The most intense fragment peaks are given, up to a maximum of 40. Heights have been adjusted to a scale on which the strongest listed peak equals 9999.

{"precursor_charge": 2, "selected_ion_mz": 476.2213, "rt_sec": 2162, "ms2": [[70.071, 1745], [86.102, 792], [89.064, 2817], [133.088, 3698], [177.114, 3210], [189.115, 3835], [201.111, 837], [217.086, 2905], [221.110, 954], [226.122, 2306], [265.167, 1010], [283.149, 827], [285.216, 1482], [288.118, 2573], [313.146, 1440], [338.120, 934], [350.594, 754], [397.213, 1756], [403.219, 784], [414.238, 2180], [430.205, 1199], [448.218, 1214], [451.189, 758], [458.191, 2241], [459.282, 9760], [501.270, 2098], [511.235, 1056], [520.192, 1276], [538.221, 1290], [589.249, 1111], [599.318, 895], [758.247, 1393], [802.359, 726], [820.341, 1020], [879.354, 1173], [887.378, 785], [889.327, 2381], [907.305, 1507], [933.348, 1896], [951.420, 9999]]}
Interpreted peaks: 217.09: b2, 288.12: b3, 414.24: y4, 501.27: y5, 397.21: y4-NH3, 538.22: b5, 820.34: b8, 451.19: b4, 802.36: b8-H2O
Candidate: SEAYSPQGL, highly likely, 90%
PTMs: none
Elemental formula: C41H62N10O16
Monoisotopic mass: 950.4345 Da
Matched intensity: 19%
Bond coverage: 5 of 8
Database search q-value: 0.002
Protein match: Cytochrome c oxidase subunit 7A2-like, mitochondrial (COX7A2L, O14548)
Position in protein: 18-26

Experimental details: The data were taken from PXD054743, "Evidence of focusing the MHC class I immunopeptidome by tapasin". The sample was taken from Homo sapiens. Experimental condition: strain: LCL 721.220; material: B-lymphoblast cell line; genotype: HLA-B*44:05 with tapasin; extract: MHC class I immunoaffinity purified peptides, acid eluted; fraction: 1. Was there a digestion step? No, the peptides were measured without protease treatment. Note that the instrument was TripleTOF 5600.